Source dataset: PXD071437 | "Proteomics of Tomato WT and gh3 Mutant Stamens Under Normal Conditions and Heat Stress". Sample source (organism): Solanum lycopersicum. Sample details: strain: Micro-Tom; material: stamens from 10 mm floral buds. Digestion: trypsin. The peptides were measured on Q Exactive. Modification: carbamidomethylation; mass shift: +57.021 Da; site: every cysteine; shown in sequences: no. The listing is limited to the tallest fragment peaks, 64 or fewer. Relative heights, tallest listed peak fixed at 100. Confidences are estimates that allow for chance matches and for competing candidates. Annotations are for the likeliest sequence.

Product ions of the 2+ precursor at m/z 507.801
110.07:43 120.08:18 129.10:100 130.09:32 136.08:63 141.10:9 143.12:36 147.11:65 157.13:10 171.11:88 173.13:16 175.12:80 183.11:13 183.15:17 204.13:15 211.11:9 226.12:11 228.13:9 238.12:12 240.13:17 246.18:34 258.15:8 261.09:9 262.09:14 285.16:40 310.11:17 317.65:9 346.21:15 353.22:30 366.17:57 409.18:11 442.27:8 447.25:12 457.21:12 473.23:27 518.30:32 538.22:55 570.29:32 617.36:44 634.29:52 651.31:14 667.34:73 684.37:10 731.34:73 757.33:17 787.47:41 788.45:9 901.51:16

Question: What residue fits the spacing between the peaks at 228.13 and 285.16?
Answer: The difference is 57.03, which corresponds to glycine (G), residue mass 57.02.

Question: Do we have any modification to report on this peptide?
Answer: Negative.

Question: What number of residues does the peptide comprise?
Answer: The peptide has 10 residues.

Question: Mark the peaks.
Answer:
147.11  y1 +K
346.21  y3 +AQ
447.25  y4 +T
518.30  y5 +A
617.36  y6 +V
787.47  y8 +GL
901.51  y9 +N
228.13  b2 +IN
285.16  b3 +G
129.10  y1-H2O
130.09  y1-NH3
258.15  y2-NH3
211.11  b2-NH3

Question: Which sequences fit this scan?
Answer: INGLVATAQK
ID confidence: firm
Alternatives: none in contention

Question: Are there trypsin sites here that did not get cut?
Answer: None were missed.